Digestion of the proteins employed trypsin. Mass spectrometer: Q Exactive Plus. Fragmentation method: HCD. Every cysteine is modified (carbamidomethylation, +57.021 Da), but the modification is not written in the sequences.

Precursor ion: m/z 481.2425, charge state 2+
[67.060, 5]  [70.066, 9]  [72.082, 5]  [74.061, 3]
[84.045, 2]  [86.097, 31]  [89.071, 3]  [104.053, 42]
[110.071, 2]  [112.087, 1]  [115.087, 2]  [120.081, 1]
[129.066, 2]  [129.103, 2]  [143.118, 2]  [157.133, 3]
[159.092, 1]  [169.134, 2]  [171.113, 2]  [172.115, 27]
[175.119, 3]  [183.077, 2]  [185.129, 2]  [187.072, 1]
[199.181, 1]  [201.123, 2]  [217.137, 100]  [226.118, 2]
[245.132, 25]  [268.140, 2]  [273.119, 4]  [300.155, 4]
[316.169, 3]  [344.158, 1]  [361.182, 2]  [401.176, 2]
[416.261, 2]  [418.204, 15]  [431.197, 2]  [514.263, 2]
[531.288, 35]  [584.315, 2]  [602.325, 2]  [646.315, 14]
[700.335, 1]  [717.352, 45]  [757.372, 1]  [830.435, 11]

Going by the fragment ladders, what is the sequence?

From precursor m/z 481.2425 and charge 2+, the neutral mass comes to 960.470 Da.

The y series is read from the C-terminus and starts from water plus a proton (19.018):
y 361.182: +342.164 = maybe R + W; order not shown
y 418.204: +57.022 = G
y 531.288: +113.084 = L/I
y 646.315: +115.027 = D
y 717.352: +71.037 = A
y 830.435: +113.083 = L/I
Taking the last y ion from MH+ leaves 131.04 = M

Take a proton (1.007) as the start and read the b series from the N-terminus:
b2 245.132: +244.125 = maybe F + P, or L/I + M; order not shown
b3 316.169: +71.037 = A
b4 431.197: +115.028 = D

From these steps alone: MLADLG<gap 342.164>. I and L are not distinguished.

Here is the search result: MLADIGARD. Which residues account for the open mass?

Gap 342.164 -> ARD (342.165)
Total: 960.470 Da calculated, 960.470 Da from the precursor.

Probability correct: 99%
Ion assignments:
y3 361.182
y4 418.204
y5 531.288
y6 646.315
y7 717.352
y8 830.435
b2 245.132
b3 316.169
b4 431.197
y2-17 273.119
y3-17 344.158
y4-17 401.176
y5-17 514.263
a2 217.137
internal-GA 129.066
internal-IG-28 143.118
internal-LA-28 157.133
internal-IG 171.113
internal-LA 185.129
internal-AD 187.072
internal-LAD 300.155
imm. L/I 86.097
imm. M 104.053
imm. R-17 112.087